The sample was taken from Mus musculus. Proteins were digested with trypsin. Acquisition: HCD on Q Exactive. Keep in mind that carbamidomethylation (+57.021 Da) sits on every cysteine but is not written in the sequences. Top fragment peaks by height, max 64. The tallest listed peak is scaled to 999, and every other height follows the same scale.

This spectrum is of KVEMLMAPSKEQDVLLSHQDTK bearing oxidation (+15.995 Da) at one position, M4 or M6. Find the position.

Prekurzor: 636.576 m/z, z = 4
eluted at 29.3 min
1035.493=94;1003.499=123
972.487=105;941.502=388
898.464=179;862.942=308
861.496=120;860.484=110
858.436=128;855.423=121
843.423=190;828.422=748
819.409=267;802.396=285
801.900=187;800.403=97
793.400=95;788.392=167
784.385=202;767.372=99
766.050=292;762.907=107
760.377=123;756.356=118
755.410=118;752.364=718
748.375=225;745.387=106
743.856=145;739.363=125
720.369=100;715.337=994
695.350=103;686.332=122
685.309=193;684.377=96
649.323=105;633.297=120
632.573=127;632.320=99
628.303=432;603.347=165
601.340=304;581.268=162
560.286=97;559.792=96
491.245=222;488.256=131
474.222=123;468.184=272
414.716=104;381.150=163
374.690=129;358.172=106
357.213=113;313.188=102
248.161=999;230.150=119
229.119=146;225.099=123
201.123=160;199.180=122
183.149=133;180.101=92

The site is M6, that is, KVEMLM[+15.9949]APSKEQDVLLSHQDTK. The fragment evidence, b4 at 488.256 and b5 at 601.340, agrees with M6 but not with M4.

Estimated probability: 98%
Annotation: 248.161 y2 +TK, 491.245 y4 +QD, 628.303 y5 +H, 715.337 y6 +S, 358.172 y6²⁺, 828.422 y7 +L, 414.716 y7²⁺, 941.502 y8 +L, 862.942 y15²⁺, 898.464 y16²⁺ +A, 357.213 b3 +KVE, 488.256 b4 +M, 601.340 b5 +L, 748.375 b6 +M[+15.9949], 374.690 b6²⁺, 819.409 b7 +A, 1003.499 b9 +PS, 752.364 b13²⁺, 801.900 b14²⁺ +V, 858.436 b15²⁺ +L, 766.050 b20³⁺, 230.150 y2-H2O, 474.222 y4-NH3, 684.377 b6-CH4SO, 755.410 b7-CH4SO, 686.332 b12-NH3²⁺, 743.856 b13-NH3²⁺, 632.320 precursor-NH3⁴⁺, 201.123 LS internal, 225.099 SH internal, 229.119 VE internal, 313.188 PSK internal, 381.150 HQD internal, 468.184 SHQD internal, 632.573 precursor-NH3⁴⁺ 13C, 802.396 b14²⁺ 13C